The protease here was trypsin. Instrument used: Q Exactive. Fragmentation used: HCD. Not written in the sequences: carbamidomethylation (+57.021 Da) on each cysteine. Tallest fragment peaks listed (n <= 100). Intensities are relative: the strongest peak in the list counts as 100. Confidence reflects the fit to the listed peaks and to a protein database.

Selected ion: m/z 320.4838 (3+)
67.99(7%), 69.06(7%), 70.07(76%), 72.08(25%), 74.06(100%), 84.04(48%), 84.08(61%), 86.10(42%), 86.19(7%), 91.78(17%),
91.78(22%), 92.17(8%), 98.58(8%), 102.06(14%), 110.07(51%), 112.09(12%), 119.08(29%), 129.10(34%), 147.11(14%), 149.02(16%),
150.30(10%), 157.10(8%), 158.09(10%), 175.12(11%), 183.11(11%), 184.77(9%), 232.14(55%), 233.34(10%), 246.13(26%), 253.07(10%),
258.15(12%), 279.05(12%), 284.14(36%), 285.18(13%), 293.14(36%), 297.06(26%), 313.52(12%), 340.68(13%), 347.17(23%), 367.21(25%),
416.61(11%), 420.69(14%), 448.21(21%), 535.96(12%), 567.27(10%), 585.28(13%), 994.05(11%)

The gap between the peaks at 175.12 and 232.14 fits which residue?
Observed 57.02, residue mass 57.02, matched to glycine (G).

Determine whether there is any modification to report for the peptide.
Yes, deamidation on N6.

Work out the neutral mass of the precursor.
Evaluating 3 × (m/z − 1.00728) gives 958.430 Da.

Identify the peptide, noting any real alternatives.
TCIHTN(+0.98)GR
Estimated probability: 0.99
Other contenders: nothing close

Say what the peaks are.
a1 = 74.06 | imm. L/I = 86.10 | imm. H = 110.07 | imm. R-NH3 = 112.09 | y1-NH3 = 158.09 | y1 = 175.12 | y2 = 232.14 | y5-H2O 2+ = 284.14 | y5 2+ = 293.14 | y6-H2O 2+ = 340.68 | y3 = 347.17 | y7-H2O 2+ = 420.69 | y4 = 448.21 | y5 = 585.28

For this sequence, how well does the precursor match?
Computed m/z 320.4836, giving +0.5 ppm error.

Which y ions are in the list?
y1, y2, y3, y4 and y5.

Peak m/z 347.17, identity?
mz=347.17; ion=y3; description=the last 3 residues (NGR), charge 1+

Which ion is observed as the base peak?
The ion a1 gives the peak at m/z 74.06; it corresponds to the first residue (T), charge 1+, minus CO.